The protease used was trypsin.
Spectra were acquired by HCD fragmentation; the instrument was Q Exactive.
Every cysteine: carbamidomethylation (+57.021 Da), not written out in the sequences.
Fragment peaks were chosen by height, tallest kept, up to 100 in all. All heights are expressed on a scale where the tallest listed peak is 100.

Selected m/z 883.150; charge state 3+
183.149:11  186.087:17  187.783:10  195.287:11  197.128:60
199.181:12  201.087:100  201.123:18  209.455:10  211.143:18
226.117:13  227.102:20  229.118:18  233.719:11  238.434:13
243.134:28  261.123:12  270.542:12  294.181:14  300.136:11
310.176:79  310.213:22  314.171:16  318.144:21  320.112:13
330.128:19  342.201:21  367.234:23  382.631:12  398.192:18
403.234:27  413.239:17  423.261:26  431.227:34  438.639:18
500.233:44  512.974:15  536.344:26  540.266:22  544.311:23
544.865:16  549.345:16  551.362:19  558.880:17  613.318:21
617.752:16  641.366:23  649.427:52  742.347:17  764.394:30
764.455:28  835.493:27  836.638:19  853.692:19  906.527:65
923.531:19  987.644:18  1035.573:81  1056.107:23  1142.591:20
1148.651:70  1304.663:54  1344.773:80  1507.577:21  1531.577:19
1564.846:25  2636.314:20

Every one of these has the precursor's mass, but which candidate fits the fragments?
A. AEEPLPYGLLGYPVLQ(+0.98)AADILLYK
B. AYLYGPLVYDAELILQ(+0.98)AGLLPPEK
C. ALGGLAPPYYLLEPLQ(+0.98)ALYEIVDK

Option A: AEEPLPYGLLGYPVLQ(+0.98)AADILLYK. Tally of matched b and y ions: 14 for A, 0 for B and 0 for C.

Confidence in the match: confident, 99%
Identified fragments:
310.176 y2
423.261 y3
536.344 y4
649.427 y5
764.455 y6
835.493 y7
906.527 y8
1035.573 y9
1148.651 y10
1344.773 y12
1564.846 y14
201.087 b2
330.128 b3
540.266 b5
183.149 internal-PL-CO
197.128 internal-PV
201.123 internal-DI-CO
211.143 internal-PL
227.102 internal-EP
229.118 internal-DI
243.134 internal-LQ(+0.98)
261.123 internal-PY
310.213 internal-PVL
314.171 internal-LQ(+0.98)A
318.144 internal-PYG
342.201 internal-VLQ(+0.98)
413.239 internal-VLQ(+0.98)A
431.227 internal-LPYG
544.311 internal-PYGLL
641.366 internal-PLPYGL